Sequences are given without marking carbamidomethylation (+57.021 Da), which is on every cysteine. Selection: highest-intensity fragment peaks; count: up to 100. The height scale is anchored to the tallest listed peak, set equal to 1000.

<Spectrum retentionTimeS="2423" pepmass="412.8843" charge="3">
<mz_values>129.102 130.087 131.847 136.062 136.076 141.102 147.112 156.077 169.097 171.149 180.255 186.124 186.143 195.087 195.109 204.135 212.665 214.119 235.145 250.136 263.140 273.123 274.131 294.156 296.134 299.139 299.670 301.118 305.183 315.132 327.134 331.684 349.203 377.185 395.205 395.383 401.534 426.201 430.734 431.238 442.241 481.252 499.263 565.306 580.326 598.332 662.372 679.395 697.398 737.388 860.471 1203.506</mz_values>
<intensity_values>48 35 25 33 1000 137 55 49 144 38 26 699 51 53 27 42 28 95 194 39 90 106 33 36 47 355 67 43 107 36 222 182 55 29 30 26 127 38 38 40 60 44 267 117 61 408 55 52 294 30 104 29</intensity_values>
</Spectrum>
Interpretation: NVYYVVGHTGK (secure, 99%)
PTMs: none | Calculated mass: 1235.6299 Da | Mass error: +1.0 ppm | Matched intensity: 78% | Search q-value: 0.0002 | Measured neutral mass: 1235.631 Da | Order taken from the database: N1-V2
Fragment annotation:
| m/z | ion |
|---|---|
| 129.102 | y1-H2O |
| 130.087 | y1-NH3 |
| 136.076 | imm Y |
| 147.112 | y1 |
| 186.124 | a2 |
| 195.087 | internal GH |
| 204.135 | y2 |
| 214.119 | b2 |
| 235.145 | internal VY-CO |
| 250.136 | y5++ |
| 263.140 | internal VY |
| 294.156 | internal VGH |
| 296.134 | internal GHT |
| 299.139 | internal YY-CO |
| 299.670 | y6++ |
| 305.183 | y3 |
| 327.134 | internal YY |
| 349.203 | y7++ |
| 377.185 | b3 |
| 395.205 | internal VGHT |
| 426.201 | internal VYY |
| 430.734 | y8++ |
| 431.238 | y8++ isotope |
| 442.241 | y4 |
| 481.252 | y5-H2O |
| 499.263 | y5 |
| 580.326 | y6-H2O |
| 598.332 | y6 |
| 679.395 | y7-H2O |
| 697.398 | y7 |
| 860.471 | y8 |

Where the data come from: The study's record names Ramazzottius varieornatus and Hypsibius exemplaris. Recorded for this sample: material: storage cells; treatment: starved 48 h. The digest was prepared with trypsin. How were the spectra acquired? On Orbitrap Exploris 480, using HCD.